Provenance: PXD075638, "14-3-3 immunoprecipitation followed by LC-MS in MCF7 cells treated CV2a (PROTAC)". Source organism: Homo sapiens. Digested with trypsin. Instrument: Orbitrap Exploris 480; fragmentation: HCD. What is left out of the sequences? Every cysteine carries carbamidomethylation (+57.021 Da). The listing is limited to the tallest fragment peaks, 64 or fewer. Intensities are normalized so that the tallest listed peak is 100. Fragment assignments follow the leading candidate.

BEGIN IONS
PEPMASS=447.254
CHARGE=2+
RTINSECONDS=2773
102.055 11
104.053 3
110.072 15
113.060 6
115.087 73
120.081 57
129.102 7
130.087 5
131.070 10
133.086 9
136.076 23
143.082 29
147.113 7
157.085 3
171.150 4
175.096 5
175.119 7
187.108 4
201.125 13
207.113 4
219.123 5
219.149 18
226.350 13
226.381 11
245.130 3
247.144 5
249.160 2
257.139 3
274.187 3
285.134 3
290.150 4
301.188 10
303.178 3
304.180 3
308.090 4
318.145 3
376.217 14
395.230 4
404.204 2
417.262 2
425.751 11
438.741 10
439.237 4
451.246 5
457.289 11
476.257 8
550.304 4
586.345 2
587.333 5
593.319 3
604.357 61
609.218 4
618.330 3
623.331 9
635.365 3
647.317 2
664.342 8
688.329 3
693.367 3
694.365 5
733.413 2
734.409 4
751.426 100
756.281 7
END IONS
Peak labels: 147.113 [y1 +K] | 301.188 [y3 +PG] | 457.289 [y4 +R] | 604.357 [y5 +F] | 751.426 [y6 +F] | 376.217 [y6++] | 143.082 [b1 +(carb)-V] | 290.150 [b2 +F] | 593.319 [b4 +FR] | 129.102 [y1-H2O] | 130.087 [y1-NH3] | 187.108 [y2-NH3] | 587.333 [y5-NH3] | 115.087 [a1] | 438.741 [p-NH3++] | 304.180 [internal-FR] | 451.246 [internal-FFR] | 120.081 [imm F]
Proposed peptide: (carb)-VFFRPGK
Assignment confidence: 70%